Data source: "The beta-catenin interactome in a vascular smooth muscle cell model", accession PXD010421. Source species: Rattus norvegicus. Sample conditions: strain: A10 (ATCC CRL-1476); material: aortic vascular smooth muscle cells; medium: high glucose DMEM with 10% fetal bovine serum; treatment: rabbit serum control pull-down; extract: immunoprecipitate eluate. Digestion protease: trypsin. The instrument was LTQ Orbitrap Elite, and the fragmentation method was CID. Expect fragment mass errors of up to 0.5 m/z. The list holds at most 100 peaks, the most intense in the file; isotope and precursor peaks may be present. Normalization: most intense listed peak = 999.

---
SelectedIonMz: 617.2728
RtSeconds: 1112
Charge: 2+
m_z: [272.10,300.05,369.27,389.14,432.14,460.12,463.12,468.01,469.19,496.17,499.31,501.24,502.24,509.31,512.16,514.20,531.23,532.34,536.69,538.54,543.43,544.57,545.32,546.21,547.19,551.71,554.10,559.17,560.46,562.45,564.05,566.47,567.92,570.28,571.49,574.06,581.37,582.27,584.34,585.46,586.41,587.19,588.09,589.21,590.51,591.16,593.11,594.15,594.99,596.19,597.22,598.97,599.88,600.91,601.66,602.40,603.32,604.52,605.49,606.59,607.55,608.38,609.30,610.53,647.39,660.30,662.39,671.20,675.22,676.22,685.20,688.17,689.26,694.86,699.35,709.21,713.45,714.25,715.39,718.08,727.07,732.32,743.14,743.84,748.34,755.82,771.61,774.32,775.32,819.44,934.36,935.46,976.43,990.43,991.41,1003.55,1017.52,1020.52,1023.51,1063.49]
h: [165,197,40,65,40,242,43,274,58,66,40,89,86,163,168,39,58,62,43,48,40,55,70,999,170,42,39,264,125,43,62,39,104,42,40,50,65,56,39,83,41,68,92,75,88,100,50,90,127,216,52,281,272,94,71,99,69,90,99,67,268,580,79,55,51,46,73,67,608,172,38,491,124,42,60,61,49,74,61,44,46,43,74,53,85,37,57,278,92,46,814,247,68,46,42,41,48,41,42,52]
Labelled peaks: y4 = 546.21, y5 +E = 675.22, y6 +V = 774.32, y7 +C[Carbamidomethyl] = 934.36, b2 +[Carbamidomethyl]-LE = 300.05, b3 +C[Carbamidomethyl] = 460.12, b4 +V = 559.17, b5 +E = 688.17, a2 = 272.10, a4 = 531.23, prec-18^2+ = 608.38, y4 M+1 = 547.19, y5 M+1 = 676.22, b5 M+1 = 689.26, y6 M+1 = 775.32, y7 M+1 = 935.46
Rank 1: [Carbamidomethyl]-LEC[Carbamidomethyl]VEPNC[Carbamidomethyl]R [0.70]